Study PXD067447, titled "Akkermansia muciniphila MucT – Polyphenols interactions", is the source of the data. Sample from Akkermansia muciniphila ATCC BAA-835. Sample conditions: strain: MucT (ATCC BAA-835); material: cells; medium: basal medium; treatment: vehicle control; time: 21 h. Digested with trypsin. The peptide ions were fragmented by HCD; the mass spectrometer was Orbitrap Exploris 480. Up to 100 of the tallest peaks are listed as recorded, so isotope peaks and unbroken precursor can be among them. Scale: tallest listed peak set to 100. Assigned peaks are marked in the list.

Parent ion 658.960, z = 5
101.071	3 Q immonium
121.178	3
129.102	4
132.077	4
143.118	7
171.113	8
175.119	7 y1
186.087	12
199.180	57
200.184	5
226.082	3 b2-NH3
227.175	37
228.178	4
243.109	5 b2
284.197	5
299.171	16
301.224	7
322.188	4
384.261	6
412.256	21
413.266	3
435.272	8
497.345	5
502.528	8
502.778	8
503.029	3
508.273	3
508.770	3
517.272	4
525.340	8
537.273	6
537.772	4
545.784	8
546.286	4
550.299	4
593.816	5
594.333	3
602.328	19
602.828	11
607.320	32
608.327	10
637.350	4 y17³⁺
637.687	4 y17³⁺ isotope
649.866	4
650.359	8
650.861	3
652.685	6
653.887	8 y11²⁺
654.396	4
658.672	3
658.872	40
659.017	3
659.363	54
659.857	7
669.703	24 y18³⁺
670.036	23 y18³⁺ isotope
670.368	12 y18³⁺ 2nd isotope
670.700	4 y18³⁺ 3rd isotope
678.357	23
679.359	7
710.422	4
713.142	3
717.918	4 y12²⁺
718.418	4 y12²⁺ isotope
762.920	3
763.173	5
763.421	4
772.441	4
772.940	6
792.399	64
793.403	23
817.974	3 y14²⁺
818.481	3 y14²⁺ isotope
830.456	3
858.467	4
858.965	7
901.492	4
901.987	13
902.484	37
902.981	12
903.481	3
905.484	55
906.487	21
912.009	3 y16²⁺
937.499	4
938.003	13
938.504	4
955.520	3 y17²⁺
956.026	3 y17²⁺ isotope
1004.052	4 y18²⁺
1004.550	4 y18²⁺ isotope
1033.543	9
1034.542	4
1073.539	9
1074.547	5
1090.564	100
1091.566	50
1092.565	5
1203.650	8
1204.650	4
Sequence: NQTVADIIKDSVPSGMSIQPGDRVQLLRPR, high
PTMs: none
Molecular formula: C140H240N44O45S
Explained intensity: 11%
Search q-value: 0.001
Protein: Uncharacterized protein (Amuc_1230, B2URH0)
Residues: 238-267
Species: Akkermansia muciniphila
Observed mass: 3289.764 Da